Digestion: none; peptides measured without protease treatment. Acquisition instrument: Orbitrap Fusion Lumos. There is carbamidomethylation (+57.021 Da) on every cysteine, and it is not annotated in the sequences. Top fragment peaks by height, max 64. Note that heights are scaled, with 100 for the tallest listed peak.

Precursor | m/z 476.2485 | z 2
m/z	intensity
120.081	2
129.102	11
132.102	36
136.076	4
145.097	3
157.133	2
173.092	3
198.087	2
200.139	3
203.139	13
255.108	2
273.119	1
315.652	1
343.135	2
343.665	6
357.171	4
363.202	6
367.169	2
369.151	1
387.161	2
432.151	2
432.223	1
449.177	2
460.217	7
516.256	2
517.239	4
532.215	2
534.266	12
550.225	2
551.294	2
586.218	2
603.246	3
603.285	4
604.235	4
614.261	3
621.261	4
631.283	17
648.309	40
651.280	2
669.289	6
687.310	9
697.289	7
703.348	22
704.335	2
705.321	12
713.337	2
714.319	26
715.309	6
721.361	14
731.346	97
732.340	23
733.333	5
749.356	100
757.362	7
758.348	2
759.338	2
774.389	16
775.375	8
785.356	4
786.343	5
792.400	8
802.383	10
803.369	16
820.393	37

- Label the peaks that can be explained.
  132.102 → y1
203.139 → y2
200.139 → b2
363.202 → b3
534.266 → b5
648.309 → b6
749.356 → b7
820.393 → b8
460.217 → b4-NH3
516.256 → b5-H2O
517.239 → b5-NH3
631.283 → b6-NH3
315.652 → b6-H2O 2+
731.346 → b7-H2O
802.383 → b8-H2O
803.369 → b8-NH3
721.361 → a7
792.400 → a8
145.097 → internal TA-CO
173.092 → internal TA
255.108 → internal GNT-H2O
273.119 → internal GNT
387.161 → internal NGNT
449.177 → internal YNGN
136.076 → imm(Y)

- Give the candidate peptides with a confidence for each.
  KAYNGNTAL
Est. probability: 0.99
Could also be: none close

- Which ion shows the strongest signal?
  The peak at m/z 749.356 belongs to b7, i.e. the first 7 residues (KAYNGNT), charge 1+.